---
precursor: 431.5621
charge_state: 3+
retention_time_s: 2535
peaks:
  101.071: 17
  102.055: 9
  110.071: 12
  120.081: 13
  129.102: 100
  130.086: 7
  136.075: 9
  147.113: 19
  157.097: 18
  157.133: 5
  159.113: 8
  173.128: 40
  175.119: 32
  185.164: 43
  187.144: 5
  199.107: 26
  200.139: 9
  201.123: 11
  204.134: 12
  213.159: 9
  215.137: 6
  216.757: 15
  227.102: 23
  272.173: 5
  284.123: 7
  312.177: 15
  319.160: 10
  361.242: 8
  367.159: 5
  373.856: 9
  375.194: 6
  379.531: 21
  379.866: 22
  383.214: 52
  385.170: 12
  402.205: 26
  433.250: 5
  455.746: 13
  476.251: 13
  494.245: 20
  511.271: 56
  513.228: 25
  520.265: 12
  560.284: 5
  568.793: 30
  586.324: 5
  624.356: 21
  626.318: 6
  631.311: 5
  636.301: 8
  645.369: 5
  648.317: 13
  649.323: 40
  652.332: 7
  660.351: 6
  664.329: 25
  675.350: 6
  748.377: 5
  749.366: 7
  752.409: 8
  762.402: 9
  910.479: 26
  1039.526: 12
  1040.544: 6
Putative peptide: GVPEGTQLQAHR (99%)
PTMs: none
Formula: C54H89N19O18
Theoretical neutral mass: 1291.6633 Da
Error: +0.9 ppm
Intensity explained: 55%
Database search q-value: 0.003
From protein: Y-box-binding protein 3 (Ybx3, Q9JKB3)
Protein positions: 262-273
Measured neutral mass: 1291.664 Da
Stretches of unproven order: G1-V2, G5-T6
Fragment ions: 101.071 (imm. Q) | 102.055 (imm. E) | 110.071 (imm. H) | 129.102 (a2) | 157.097 (b2) | 175.119 (y1) | 199.107 (PE-28 internal) | 227.102 (PE internal) | 284.123 (PEG internal) | 312.177 (y2) | 379.531 (y10^3) | 379.866 (y10^3 13C) | 383.214 (y3) | 385.170 (PEGT internal) | 455.746 (y8^2) | 494.245 (y4-17) | 511.271 (y4) | 513.228 (PEGTQ internal) | 520.265 (y9^2) | 560.284 (y10-17^2) | 568.793 (y10^2) | 624.356 (y5) | 626.318 (PEGTQL internal) | 752.409 (y6) | 1039.526 (y9) | 1040.544 (y9 13C)

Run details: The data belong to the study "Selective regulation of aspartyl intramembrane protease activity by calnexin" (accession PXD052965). Sample origin: Mus musculus. Experimental condition: material: testis; treatment: immunoprecipitation with anti-SPPL2c beads; extract: 0.5% DDM lysate, on-bead tryptic digest. The protease used was trypsin. Which instrument? Q Exactive HF.